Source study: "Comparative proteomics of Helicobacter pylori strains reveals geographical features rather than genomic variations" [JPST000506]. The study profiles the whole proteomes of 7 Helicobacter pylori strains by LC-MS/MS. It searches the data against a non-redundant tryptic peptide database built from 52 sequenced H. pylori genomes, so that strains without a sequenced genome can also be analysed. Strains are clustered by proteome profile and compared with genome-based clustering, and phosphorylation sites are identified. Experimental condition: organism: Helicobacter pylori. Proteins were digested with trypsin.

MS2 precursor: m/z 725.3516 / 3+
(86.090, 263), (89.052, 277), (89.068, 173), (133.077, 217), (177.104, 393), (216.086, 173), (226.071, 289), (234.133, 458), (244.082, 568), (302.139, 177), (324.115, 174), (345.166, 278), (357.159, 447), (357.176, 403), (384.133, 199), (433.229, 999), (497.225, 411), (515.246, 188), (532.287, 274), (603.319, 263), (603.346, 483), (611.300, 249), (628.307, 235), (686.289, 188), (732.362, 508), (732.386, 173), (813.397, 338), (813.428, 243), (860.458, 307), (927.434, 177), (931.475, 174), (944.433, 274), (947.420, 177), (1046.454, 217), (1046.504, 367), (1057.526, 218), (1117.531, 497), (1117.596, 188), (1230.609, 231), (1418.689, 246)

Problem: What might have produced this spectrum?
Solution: NEISAIQGMIAN[Deamidated]AQEAVAQSK (98%)

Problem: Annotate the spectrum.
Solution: 433.23: y4; 1117.53: y11; 603.35: y6; 497.23: b5-18; 357.18: b3; 1046.50: y10; 813.40: b8; 860.46: y8; 944.43: b9; 611.30: b6-17; 1418.69: y14; 1230.61: y12; 1057.53: b10; 515.25: b5; 927.43: b9-17; 931.48: y9; 732.39: y7

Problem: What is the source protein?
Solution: Outer membrane protein (EGM89_05200, A0AB74KLP8, Helicobacter pylori), residues 299 to 319 (shared; other genes: 24).